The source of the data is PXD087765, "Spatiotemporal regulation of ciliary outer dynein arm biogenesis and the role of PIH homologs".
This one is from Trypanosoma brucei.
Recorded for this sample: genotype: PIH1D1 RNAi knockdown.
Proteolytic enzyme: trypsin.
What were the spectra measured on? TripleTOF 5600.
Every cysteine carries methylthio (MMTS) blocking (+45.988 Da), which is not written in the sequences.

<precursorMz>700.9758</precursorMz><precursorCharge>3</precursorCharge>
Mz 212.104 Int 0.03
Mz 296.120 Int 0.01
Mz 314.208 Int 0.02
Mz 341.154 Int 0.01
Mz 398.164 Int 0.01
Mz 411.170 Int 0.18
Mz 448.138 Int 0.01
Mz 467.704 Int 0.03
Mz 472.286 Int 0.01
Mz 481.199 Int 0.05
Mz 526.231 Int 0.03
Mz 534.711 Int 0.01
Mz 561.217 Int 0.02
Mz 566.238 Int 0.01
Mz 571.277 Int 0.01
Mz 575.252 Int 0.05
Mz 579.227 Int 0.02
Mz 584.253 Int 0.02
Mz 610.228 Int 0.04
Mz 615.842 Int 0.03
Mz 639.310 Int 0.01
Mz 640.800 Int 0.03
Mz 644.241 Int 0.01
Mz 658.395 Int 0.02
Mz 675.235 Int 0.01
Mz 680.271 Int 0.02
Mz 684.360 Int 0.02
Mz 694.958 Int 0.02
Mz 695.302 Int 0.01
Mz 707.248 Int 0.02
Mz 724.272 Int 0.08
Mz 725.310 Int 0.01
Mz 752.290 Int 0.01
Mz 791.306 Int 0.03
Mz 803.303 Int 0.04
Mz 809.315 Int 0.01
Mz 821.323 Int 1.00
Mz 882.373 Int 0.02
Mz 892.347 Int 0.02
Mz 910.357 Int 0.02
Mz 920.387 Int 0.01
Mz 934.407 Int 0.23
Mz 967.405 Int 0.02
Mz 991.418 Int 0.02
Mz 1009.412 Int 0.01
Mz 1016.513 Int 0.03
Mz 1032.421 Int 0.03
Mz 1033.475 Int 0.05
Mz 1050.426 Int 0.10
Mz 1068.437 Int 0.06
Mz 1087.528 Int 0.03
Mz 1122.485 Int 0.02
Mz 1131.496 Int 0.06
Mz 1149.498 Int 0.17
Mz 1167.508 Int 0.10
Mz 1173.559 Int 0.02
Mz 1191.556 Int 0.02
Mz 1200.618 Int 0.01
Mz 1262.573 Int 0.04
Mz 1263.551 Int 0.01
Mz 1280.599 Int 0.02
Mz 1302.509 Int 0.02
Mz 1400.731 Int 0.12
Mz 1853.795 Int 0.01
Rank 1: GTASCLTETGTVLPNEGQCK (confidence 99%)
Formula: C83H141N23O32S4
Calculated mass: 2099.8996 Da
Error: +2.8 ppm
Backbone bonds with an ion: 12 of 19
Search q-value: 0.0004
Peak labels:
Mz 212.104 Int 0.03 b3-H2O
Mz 296.120 Int 0.01 y2
Mz 314.208 Int 0.02 int TVL
Mz 341.154 Int 0.01 unknown
Mz 398.164 Int 0.01 int PNEG
Mz 411.170 Int 0.18 y7++
Mz 448.138 Int 0.01 b5-H2O
Mz 467.704 Int 0.03 y8++
Mz 472.286 Int 0.01 unknown
Mz 481.199 Int 0.05 y4
Mz 526.231 Int 0.03 int PNEGQ
Mz 534.711 Int 0.01 unknown
Mz 561.217 Int 0.02 b6-H2O
Mz 566.238 Int 0.01 unknown
Mz 571.277 Int 0.01 unknown
Mz 575.252 Int 0.05 unknown
Mz 579.227 Int 0.02 b6
Mz 584.253 Int 0.02 unknown
Mz 610.228 Int 0.04 y5
Mz 615.842 Int 0.03 unknown
Mz 639.310 Int 0.01 unknown
Mz 640.800 Int 0.03 unknown
Mz 644.241 Int 0.01 unknown
Mz 658.395 Int 0.02 unknown
Mz 675.235 Int 0.01 unknown
Mz 680.271 Int 0.02 b7
Mz 684.360 Int 0.02 unknown
Mz 694.958 Int 0.02 prec-H2O+++
Mz 695.302 Int 0.01 prec-NH3+++
Mz 707.248 Int 0.02 y6-NH3
Mz 724.272 Int 0.08 y6
Mz 725.310 Int 0.01 unknown
Mz 752.290 Int 0.01 unknown
Mz 791.306 Int 0.03 b8-H2O
Mz 803.303 Int 0.04 y7-H2O
Mz 809.315 Int 0.01 b8
Mz 821.323 Int 1.00 y7
Mz 882.373 Int 0.02 a9
Mz 892.347 Int 0.02 b9-H2O
Mz 910.357 Int 0.02 b9
Mz 920.387 Int 0.01 unknown
Mz 934.407 Int 0.23 y8
Mz 967.405 Int 0.02 b10
Mz 991.418 Int 0.02 unknown
Mz 1009.412 Int 0.01 unknown
Mz 1016.513 Int 0.03 unknown
Mz 1032.421 Int 0.03 unknown
Mz 1033.475 Int 0.05 y9
Mz 1050.426 Int 0.10 b11-H2O
Mz 1068.437 Int 0.06 b11
Mz 1087.528 Int 0.03 unknown
Mz 1122.485 Int 0.02 unknown
Mz 1131.496 Int 0.06 unknown
Mz 1149.498 Int 0.17 b12-H2O
Mz 1167.508 Int 0.10 b12
Mz 1173.559 Int 0.02 y11-H2O
Mz 1191.556 Int 0.02 y11
Mz 1200.618 Int 0.01 unknown
Mz 1262.573 Int 0.04 b13-H2O
Mz 1263.551 Int 0.01 unknown
Mz 1280.599 Int 0.02 b13
Mz 1302.509 Int 0.02 unknown
Mz 1400.731 Int 0.12 unknown
Mz 1853.795 Int 0.01 y17-H2O